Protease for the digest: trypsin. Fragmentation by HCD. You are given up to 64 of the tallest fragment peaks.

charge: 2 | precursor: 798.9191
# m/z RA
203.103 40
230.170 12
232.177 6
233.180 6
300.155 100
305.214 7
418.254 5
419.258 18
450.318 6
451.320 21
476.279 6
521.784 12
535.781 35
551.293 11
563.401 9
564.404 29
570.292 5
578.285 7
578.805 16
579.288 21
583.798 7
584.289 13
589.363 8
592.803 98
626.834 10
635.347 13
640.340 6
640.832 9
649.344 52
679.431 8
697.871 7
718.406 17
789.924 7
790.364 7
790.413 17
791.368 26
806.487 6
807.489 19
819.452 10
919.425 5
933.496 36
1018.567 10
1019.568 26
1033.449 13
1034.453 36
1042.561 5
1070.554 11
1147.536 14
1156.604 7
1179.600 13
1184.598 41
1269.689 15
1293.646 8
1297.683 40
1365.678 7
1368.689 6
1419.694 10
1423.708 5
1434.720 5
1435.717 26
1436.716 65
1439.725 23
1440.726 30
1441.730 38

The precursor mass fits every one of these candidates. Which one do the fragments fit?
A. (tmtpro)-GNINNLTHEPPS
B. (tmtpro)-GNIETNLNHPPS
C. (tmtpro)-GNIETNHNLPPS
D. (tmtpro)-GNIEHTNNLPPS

C, namely (tmtpro)-GNIETNHNLPPS. Totals of matched b and y ions: 7 for A, 10 for B, 14 for C and 12 for D.

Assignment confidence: almost certain, 98%
Labelled peaks:
- 203.103: y2
- 300.155: y3
- 476.279: b2
- 589.363: b3
- 718.406: b4
- 819.452: b5
- 933.496: b6
- 1070.554: b7
- 535.781: b7++
- 1184.598: b8
- 592.803: b8++
- 1297.683: b9
- 649.344: b9++
- 697.871: b10++
- 583.798: b8-H2O++
- 584.289: b8-NH3++
- 640.340: b9-H2O++
- 640.832: b9-NH3++
- 1042.561: a7
- 1156.604: a8
- 1269.689: a9
- 790.413: precursor-NH3++
- 305.214: cleaved tag